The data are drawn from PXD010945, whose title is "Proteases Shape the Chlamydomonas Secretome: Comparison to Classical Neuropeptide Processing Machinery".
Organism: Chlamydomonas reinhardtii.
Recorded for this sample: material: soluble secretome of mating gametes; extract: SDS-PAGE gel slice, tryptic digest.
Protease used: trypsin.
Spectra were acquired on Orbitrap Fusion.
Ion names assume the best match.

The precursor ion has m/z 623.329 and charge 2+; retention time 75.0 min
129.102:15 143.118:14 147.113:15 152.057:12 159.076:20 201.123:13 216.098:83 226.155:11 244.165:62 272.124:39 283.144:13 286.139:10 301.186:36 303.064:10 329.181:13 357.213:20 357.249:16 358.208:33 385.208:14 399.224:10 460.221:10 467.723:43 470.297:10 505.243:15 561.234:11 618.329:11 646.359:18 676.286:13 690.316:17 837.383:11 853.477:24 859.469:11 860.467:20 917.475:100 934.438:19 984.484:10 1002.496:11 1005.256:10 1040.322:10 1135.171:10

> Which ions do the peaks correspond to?
129.102 [y1-H2O], 147.113 [y1], 159.076 [b2], 216.098 [b3], 226.155 [y2-H2O], 244.165 [y2], 286.139 [internal-LGD], 301.186 [a4], 329.181 [b4], 357.249 [y3], 646.359 [y6], 853.477 [y9-CH4SO], 917.475 [y9], 984.484 [b11-H2O], 1002.496 [b11]

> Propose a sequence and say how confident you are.
TGGLGDVM(ox)AALPK
Confidence in the match: high
Apparently also in the isolation window: VGDLLQIM(ox)PNK (2+, m/z 622.34): 272.124 [b3], 358.208 [y3], 385.208 [b4], 505.243 [y4], 618.329 [y5], 859.469 [y7]